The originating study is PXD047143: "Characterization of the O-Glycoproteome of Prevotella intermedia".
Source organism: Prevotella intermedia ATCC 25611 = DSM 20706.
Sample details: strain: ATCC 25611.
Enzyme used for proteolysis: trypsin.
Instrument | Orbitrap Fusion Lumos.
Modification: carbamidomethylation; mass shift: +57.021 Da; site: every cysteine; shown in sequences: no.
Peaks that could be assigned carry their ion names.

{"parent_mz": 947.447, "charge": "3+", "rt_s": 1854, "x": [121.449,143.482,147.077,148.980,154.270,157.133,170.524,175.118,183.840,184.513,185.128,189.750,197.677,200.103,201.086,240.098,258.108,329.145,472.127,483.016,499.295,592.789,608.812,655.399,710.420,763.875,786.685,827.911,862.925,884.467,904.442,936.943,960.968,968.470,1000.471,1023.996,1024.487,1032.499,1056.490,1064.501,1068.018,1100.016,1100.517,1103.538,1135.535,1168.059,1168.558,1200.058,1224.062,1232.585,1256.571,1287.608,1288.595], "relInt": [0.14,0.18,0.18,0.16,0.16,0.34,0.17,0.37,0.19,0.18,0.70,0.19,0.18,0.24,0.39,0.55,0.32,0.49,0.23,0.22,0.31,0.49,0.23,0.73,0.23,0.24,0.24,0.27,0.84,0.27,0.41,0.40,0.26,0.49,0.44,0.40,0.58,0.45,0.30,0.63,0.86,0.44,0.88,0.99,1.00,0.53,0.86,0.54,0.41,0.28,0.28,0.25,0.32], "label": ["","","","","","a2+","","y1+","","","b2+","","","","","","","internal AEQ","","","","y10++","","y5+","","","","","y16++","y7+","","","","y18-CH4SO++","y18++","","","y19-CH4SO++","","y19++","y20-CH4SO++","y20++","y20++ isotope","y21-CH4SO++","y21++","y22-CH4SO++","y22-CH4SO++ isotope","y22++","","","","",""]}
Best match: LAEQEAAQQM[+15.9949]AQNGGINADNDNPLRR
Confidence: strong, 90%
Mods: oxidation on M10; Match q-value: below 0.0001; Measured neutral mass: 2839.319 Da; Residues whose order the peaks leave open: L1-A2, E3-Q4, Q9-M10, A11-I16, N17-D19, N20-D21, N22-R25